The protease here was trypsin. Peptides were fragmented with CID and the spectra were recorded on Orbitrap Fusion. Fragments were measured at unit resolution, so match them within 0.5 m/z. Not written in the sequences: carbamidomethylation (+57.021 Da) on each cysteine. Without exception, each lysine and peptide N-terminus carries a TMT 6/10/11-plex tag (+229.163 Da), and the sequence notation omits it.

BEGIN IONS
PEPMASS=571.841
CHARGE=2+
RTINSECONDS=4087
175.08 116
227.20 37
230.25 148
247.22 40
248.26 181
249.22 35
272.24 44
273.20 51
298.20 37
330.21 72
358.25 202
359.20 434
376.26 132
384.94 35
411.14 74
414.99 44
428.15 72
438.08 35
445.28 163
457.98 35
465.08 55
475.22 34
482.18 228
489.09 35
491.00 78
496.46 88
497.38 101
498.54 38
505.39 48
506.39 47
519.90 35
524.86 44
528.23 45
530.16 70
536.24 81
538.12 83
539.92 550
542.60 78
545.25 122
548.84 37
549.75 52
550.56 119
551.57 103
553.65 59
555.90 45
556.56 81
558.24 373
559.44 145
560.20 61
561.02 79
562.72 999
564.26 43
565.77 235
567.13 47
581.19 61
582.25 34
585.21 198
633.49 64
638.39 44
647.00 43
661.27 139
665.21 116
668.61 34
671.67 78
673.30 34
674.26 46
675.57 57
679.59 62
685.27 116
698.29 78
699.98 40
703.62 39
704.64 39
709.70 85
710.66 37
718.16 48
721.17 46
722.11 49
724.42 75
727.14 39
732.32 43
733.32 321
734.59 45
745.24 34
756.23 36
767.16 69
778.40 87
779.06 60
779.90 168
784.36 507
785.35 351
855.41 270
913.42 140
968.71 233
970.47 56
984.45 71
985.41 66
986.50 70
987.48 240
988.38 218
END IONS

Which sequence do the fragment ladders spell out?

The uncharged mass of the precursor at m/z 571.841 (2+) is 1141.667 Da.

y series, read from the C-terminus, beginning at water plus a proton (19.018):
y1 175.08: +156.06 = R
y3 359.20: +184.12 = tentatively A + L/I, or P + S, order unknown
y5 585.21: +226.01 = tentatively E + P, or L/I + L/I, order unknown
y6 698.29: +113.08 = L/I
y7 785.35: +87.06 = S
Last y ion to whole peptide (MH+): 357.32 = Q with the terminal +229.16

b fragments, read from the N-terminus, starting with one proton (1.007):
b1 358.25: +357.24 = Q with the terminal +229.16
b2 445.28: +87.03 = S
b3 558.24: +112.96 = L/I
b5 784.36: +226.12 = tentatively E + P, or L/I + L/I, order unknown
b6 855.41: +71.05 = A
The whole peptide (MH+ - H2O) lies 269.25 above the last b ion, matching tentatively L/I + R, order unknown

Across the two ladders, b 855.41 to the complement of y 175.08: 113.19 = L/I

Result: QSL<226.12>ALR, incomplete where a mass is shown. L is written for L/I.

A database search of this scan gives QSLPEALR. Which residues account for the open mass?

226.12 = PE (calculated 226.095)
Whole peptide: calculated 1141.666 Da, measured 1141.667.

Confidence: 98%
Identified fragments:
175.08	y1
330.21	a1
358.25	b1
359.20	y3
428.15	b2-NH3
445.28	b2
558.24	b3
559.44	b3 isotope
562.72	p-H2O²⁺
585.21	y5
638.39	b4-NH3
698.29	y6
784.36	b5
785.35	y7
855.41	b6